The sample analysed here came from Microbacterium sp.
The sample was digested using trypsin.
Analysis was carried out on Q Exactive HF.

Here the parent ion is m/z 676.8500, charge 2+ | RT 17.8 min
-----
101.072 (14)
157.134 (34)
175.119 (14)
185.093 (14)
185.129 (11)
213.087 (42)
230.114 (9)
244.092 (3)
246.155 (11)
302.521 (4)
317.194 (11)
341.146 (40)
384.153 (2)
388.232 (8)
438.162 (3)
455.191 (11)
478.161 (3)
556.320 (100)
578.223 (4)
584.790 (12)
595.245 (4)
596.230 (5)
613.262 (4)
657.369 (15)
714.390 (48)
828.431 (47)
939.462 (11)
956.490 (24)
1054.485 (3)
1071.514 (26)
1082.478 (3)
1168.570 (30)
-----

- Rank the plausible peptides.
  #1 ALPDQNGTPAAAAR - 0.99

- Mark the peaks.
  imm Q = 101.07 | a2 = 157.13 | y1 = 175.12 | internal PD-CO = 185.09 | b2 = 185.13 | internal PD = 213.09 | internal DQ = 244.09 | y2 = 246.16 | y3 = 317.19 | internal PDQ = 341.15 | y4 = 388.23 | internal PDQN = 455.19 | y6 = 556.32 | y12++ = 584.79 | internal PDQNGT = 613.26 | y7 = 657.37 | y8 = 714.39 | y9 = 828.43 | y10-NH3 = 939.46 | y10 = 956.49 | y11-NH3 = 1054.49 | y11 = 1071.51 | y12 = 1168.57

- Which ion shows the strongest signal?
  m/z 556.320 is labelled y6, which refers to the last 6 residues (PAAAAR), charge 1+.

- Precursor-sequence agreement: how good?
  The error is +0.8 ppm, given a calculated m/z of 676.8495.

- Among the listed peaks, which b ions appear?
  b2.